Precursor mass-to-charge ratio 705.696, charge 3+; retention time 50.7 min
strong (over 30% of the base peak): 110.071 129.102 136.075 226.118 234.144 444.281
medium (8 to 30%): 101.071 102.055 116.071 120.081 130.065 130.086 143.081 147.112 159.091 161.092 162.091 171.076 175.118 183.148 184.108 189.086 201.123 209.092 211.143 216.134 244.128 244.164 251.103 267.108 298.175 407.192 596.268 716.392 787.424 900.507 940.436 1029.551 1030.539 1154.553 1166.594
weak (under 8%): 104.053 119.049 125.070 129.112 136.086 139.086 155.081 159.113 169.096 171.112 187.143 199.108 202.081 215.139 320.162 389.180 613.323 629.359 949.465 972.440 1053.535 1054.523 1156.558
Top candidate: DKYDLSNLHEIASGGAPLSK - 0.99
Modified residues: none; Elemental formula: C92H147N25O32; Theoretical neutral mass: 2114.0644 Da; Backbone bonds with an ion: 11 of 19; Neutral mass: 2114.066 Da; Cleavage: one end was not made by the enzyme
Peak annotations:
  102.055 imm E
  110.071 imm H
  129.102 y1-H2O+
  130.086 y1-NH3+
  136.075 imm Y
  147.112 y1+
  169.096 internal AP
  183.148 internal PL-CO
  201.123 internal LS
  202.081 internal SN
  211.143 internal PL
  216.134 a2+
  226.118 b2-H2O+
  234.144 y2+
  244.128 b2+
  267.108 internal HE
  298.175 internal PLS
  389.180 b3-H2O+
  407.192 b3+
  444.281 y4+
  629.359 y7+
  716.392 y8+
  787.424 y9+
  900.507 y10+
  949.465 b8+
  1029.551 y11+

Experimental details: Digestion: trypsin. MS/MS on Q Exactive, fragmentation by HCD.